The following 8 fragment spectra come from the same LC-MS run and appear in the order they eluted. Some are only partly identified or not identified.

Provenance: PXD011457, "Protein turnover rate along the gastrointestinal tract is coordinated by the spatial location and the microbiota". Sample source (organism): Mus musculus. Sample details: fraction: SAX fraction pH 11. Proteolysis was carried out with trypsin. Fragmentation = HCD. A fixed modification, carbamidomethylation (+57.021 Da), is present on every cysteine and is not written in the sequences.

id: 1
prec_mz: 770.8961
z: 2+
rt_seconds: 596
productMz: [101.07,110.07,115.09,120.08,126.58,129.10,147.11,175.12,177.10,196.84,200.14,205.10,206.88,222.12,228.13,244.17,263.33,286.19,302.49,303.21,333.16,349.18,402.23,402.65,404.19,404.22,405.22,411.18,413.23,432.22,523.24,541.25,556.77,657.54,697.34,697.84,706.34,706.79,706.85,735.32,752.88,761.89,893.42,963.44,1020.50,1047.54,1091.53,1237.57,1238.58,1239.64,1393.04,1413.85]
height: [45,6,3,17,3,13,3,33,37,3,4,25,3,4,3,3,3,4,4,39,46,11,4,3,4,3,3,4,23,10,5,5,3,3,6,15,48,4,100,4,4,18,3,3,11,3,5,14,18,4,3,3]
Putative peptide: GFQVAPDRHNDRK picked at isotope +1
Match confidence: near certain
Chemical formula: C65H102N24O20; Protein match: Cytoplasmic aconitate hydratase (Aco1, P28271); Observed mass: 1539.778 Da (M+1 peak); Order not shown by the fragments: G1-F2, A5-D7, R8-D11
Peaks accounted for:
101.07 → Q immonium
110.07 → H immonium
120.08 → F immonium
129.10 → y_1-H2O
147.11 → y_1
177.10 → a_2
200.14 → internal QV-CO
205.10 → b_2
228.13 → internal QV
286.19 → y_2-NH3
303.21 → y_2
333.16 → b_3
404.22 → y_6-H2O^2+
413.23 → y_6^2+
432.22 → b_4
523.24 → internal DRHN
697.34 → b_12^2+
697.84 → b_12^2+ iso1
735.32 → internal PDRHND
1020.50 → y_8-NH3
1091.53 → y_9-NH3
1237.57 → b_11
1238.58 → b_11 iso1

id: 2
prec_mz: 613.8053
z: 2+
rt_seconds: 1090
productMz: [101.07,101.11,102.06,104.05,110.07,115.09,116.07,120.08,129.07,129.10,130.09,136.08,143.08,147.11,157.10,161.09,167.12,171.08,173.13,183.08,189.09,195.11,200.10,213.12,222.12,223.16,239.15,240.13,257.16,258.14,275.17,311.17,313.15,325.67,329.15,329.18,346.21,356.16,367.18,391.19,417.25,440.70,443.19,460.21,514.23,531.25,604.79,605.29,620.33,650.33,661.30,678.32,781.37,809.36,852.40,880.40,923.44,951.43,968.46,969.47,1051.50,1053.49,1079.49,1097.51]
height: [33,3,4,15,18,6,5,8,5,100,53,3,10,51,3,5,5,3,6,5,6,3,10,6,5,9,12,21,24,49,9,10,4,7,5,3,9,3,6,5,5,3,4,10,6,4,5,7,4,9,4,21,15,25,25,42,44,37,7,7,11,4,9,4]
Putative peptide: STDRAFMAAQK picked at isotope +1
Match confidence: near certain
Chemical formula: C51H84N16O17S; Protein match: Epithelial splicing regulatory protein 1 (Esrp1, Q3US41); Observed mass: 1225.596 Da (M+1 peak); Order not shown by the fragments: S1-T2, D3-R4
Peaks accounted for:
101.07 → Q immonium
101.11 → K immonium
104.05 → M immonium
115.09 → internal AA-CO
120.08 → F immonium
129.10 → y_1-H2O
130.09 → y_1-NH3
143.08 → internal AA
147.11 → y_1
161.09 → a_2
171.08 → b_2-H2O
189.09 → b_2
200.10 → internal AQ
257.16 → y_2-H2O
258.14 → y_2-NH3
275.17 → y_2
329.18 → y_3-NH3
346.21 → y_3
417.25 → y_4
440.70 → b_8^2+
443.19 → b_4-NH3
460.21 → b_4
514.23 → b_5-NH3
531.25 → b_5
604.79 → precursor-NH3^2+
605.29 → precursor-NH3^2+ iso1
650.33 → a_6
661.30 → b_6-NH3
678.32 → b_6
781.37 → a_7
809.36 → b_7
852.40 → a_8
880.40 → b_8
923.44 → a_9
951.43 → b_9
1051.50 → a_10
1079.49 → b_10

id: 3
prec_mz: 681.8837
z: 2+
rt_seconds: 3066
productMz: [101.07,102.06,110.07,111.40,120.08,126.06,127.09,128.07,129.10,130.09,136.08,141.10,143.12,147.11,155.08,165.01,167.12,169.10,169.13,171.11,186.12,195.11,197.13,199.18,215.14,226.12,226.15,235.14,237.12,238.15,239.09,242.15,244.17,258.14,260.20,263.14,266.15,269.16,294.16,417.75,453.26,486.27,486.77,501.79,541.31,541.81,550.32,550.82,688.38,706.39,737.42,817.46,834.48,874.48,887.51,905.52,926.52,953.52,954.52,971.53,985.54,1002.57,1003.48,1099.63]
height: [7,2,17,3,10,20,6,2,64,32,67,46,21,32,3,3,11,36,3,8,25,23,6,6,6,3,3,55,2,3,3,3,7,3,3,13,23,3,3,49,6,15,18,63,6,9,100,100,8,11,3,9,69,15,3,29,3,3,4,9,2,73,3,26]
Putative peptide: YVPPAPGRYTIK picked at isotope +1
Match confidence: near certain
Chemical formula: C65H100N16O16; Protein match: Filamin-B (Flnb, Q80X90); Observed mass: 1361.753 Da (M+1 peak); Order not shown by the fragments: Y1-V2, G7-T10
Peaks accounted for:
127.09 → internal PG-CO
129.10 → y_1-H2O
130.09 → y_1-NH3
136.08 → Y immonium
141.10 → internal PA-CO
147.11 → y_1
155.08 → internal PG
167.12 → internal PP-CO
169.10 → internal PA
169.13 → internal VP-CO
195.11 → internal PP
197.13 → internal VP
215.14 → internal TI
226.12 → internal APG
235.14 → a_2
260.20 → y_2
263.14 → b_2
266.15 → internal PPA
417.75 → y_7^2+
453.26 → y_8^2+
501.79 → y_9^2+
541.31 → y_10-H2O^2+
541.81 → y_10-NH3^2+
550.32 → y_10^2+
550.82 → y_10^2+ iso1
688.38 → internal PGRYTI
737.42 → y_6
817.46 → y_7-NH3
834.48 → y_7
887.51 → y_8-H2O
905.52 → y_8
985.54 → y_9-NH3
1002.57 → y_9
1099.63 → y_10

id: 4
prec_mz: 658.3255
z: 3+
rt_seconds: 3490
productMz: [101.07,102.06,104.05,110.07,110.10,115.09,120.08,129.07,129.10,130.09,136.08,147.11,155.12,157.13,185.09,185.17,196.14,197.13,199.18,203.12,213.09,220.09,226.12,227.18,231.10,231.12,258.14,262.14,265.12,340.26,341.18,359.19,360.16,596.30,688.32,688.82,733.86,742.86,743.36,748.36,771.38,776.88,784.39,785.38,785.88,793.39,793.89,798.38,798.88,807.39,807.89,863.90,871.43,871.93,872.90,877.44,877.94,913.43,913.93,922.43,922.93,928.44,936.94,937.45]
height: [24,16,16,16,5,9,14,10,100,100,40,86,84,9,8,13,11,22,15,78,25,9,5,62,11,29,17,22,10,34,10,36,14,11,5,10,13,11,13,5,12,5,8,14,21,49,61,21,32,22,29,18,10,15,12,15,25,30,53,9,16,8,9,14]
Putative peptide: VMEYENRIRAYSTPDK picked at isotope +1
Match confidence: near certain
Chemical formula: C85H134N24O28S; Protein match: Calcium uptake protein 1, mitochondrial (Micu1, Q8VCX5); Observed mass: 1971.955 Da (M+1 peak); Order not shown by the fragments: Y4-R9, A10-T13
Peaks accounted for:
102.06 → E immonium
104.05 → M immonium
129.10 → y_1-H2O
130.09 → y_1-NH3
136.08 → Y immonium
147.11 → y_1
203.12 → a_2
231.12 → b_2
262.14 → y_2
341.18 → y_3-H2O
359.19 → y_3
360.16 → b_3
596.30 → b_9^2+
798.38 → b_13-H2O^2+
798.88 → b_13-NH3^2+
807.39 → b_13^2+
807.89 → b_13^2+ iso1
871.43 → y_14^2+
871.93 → y_14^2+ iso1
913.43 → b_15^2+
913.93 → b_15^2+ iso1
928.44 → y_15-NH3^2+
936.94 → y_15^2+
937.45 → y_15^2+ iso1

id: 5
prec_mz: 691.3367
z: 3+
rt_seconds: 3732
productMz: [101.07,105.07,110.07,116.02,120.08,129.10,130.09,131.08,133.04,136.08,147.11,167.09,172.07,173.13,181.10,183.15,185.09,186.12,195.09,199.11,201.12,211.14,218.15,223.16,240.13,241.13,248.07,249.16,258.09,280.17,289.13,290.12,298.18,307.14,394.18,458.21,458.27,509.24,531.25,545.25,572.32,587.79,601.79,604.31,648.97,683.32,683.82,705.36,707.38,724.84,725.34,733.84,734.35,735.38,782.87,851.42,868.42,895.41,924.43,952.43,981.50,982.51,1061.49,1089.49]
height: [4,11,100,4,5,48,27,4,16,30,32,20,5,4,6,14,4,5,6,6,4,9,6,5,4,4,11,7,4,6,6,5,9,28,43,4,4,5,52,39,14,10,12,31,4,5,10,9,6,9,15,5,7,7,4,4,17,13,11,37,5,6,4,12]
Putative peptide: TRSLNYCGHIYTPISCK picked at isotope +2
Match confidence: near certain
Chemical formula: C89H140N26O27S2; Protein match: Ubiquitin carboxyl-terminal hydrolase 7 (Usp7, Q6A4J8); Observed mass: 2070.988 Da (M+2 peak); Order not shown by the fragments: T1-L4, P13-I14
Peaks accounted for:
110.07 → H immonium
129.10 → y_1-H2O
130.09 → y_1-NH3
133.04 → C(cam) immonium
136.08 → Y immonium
147.11 → y_1
167.09 → internal GH-CO
173.13 → internal SL-CO
181.10 → internal TP-H2O
183.15 → internal PI-CO
195.09 → internal GH
199.11 → internal TP
201.12 → internal SL
211.14 → internal PI
241.13 → b_2-NH3
248.07 → internal SC
280.17 → internal PIS-H2O
289.13 → y_2-H2O
290.12 → y_2-NH3
298.18 → internal PIS
307.14 → y_2
394.18 → y_3
458.21 → internal PISC
458.27 → b_4
545.25 → b_9^2+
572.32 → b_5
601.79 → b_10^2+
604.31 → y_5
683.32 → b_11^2+
683.82 → b_11^2+ iso1
705.36 → y_6
707.38 → a_6
724.84 → b_12-H2O^2+
725.34 → b_12-H2O^2+ iso1
733.84 → b_12^2+
734.35 → b_12^2+ iso1
735.38 → b_6
868.42 → y_7
895.41 → b_7
924.43 → a_8
952.43 → b_8
981.50 → y_8
982.51 → y_8 iso1
1061.49 → a_9
1089.49 → b_9

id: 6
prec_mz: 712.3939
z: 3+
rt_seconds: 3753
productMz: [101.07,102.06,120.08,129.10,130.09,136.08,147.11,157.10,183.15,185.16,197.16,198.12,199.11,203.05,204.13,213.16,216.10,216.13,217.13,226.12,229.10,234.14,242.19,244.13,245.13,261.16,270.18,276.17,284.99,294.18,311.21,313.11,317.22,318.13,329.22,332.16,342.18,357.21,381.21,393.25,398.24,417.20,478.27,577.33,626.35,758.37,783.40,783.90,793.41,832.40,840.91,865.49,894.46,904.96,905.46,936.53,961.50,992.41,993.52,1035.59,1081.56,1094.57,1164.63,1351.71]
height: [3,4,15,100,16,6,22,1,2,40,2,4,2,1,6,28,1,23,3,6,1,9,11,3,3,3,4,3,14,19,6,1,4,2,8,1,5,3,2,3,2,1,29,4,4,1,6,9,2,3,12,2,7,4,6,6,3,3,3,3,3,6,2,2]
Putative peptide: VILKN(+0.98)SQGEEVAQRSTVFK picked at isotope +1
Match confidence: likely
Competing matches: VILKNSQ(+0.98)GEEVAQRSTVFK picked at isotope +1 (long shot)
Protein match: Lamin-B1 (Lmnb1, P14733); Observed mass: 2134.160 Da (M+1 peak)
Peaks accounted for, assuming the first:
101.07 → Q immonium
102.06 → E immonium
120.08 → F immonium
129.10 → y_1-H2O
130.09 → y_1-NH3
147.11 → y_1
185.16 → a_2
213.16 → b_2
276.17 → y_2-H2O
294.18 → y_2
357.21 → internal LKN(+0.98)
393.25 → y_3
783.40 → y_14^2+
783.90 → y_14^2+ iso1
832.40 → y_15-NH3^2+
840.91 → y_15^2+
865.49 → y_7
904.96 → y_16^2+
905.46 → y_16^2+ iso1
936.53 → y_8
961.50 → y_17^2+
1035.59 → y_9
1164.63 → y_10

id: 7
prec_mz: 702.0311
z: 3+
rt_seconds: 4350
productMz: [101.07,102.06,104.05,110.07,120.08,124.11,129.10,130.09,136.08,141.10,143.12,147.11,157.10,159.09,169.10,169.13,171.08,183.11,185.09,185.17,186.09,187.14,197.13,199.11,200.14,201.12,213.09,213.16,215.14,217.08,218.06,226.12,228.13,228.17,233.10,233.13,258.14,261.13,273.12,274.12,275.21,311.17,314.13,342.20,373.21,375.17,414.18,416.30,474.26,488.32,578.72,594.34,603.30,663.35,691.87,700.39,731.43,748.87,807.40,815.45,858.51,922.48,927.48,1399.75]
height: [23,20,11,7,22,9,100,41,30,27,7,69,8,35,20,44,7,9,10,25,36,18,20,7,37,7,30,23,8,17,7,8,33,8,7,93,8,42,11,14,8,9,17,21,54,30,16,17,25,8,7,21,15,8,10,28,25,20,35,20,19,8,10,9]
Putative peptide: M(+15.99)INLSEPDTIDERAINKK picked at isotope +1
Match confidence: very likely
Chemical formula: C88H151N25O32S; Protein match: Plastin-1 (Pls1, Q3V0K9); Observed mass: 2103.071 Da (M+1 peak); Order not shown by the fragments: M1-I2, L4-E6, P7-D8, T9-D11, E12-N16
Peaks accounted for:
102.06 → E immonium
104.05 → M immonium
129.10 → y_1-H2O
130.09 → y_1-NH3
147.11 → y_1
197.13 → b_2-CH4SO
233.13 → a_2
261.13 → b_2
275.21 → y_2
311.17 → b_3-CH4SO
314.13 → internal SEP
375.17 → b_3
594.34 → y_10^2+
691.87 → y_12-NH3^2+
700.39 → y_12^2+
858.51 → y_7
1399.75 → y_12

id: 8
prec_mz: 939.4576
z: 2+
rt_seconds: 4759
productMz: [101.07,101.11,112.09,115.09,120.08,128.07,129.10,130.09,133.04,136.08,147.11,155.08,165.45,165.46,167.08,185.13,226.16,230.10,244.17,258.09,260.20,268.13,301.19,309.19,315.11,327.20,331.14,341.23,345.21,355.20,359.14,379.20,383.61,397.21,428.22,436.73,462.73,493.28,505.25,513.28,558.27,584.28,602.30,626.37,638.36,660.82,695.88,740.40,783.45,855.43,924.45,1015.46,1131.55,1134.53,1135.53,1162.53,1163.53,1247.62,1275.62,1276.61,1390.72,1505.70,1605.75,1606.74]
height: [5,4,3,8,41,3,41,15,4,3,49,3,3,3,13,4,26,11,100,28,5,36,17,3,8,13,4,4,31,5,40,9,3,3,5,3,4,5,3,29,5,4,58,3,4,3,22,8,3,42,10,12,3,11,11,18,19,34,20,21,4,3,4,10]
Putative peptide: LARGDLNDCFIPCTPK picked at isotope +1
Match confidence: near certain
Chemical formula: C80H129N23O25S2; Protein match: C-1-tetrahydrofolate synthase, cytoplasmic (Mthfd1, Q922D8); Observed mass: 1876.901 Da (M+1 peak); Order not shown by the fragments: L1-A2, G4-D5
Peaks accounted for:
101.11 → K immonium
112.09 → R-NH3 immonium
120.08 → F immonium
129.10 → y_1-H2O
130.09 → y_1-NH3
133.04 → C(cam) immonium
147.11 → y_1
185.13 → b_2
226.16 → y_2-H2O
230.10 → internal PC-CO
244.17 → y_2
258.09 → internal PC
327.20 → y_3-H2O
341.23 → b_3
345.21 → y_3
359.14 → internal PCT
428.22 → b_8^2+
505.25 → y_4
513.28 → b_5
584.28 → y_5-H2O
602.30 → y_5
626.37 → b_6
740.40 → b_7
855.43 → b_8
1015.46 → b_9
1134.53 → a_10
1135.53 → a_10 iso1
1162.53 → b_10
1163.53 → b_10 iso1
1247.62 → a_11
1275.62 → b_11
1276.61 → b_11 iso1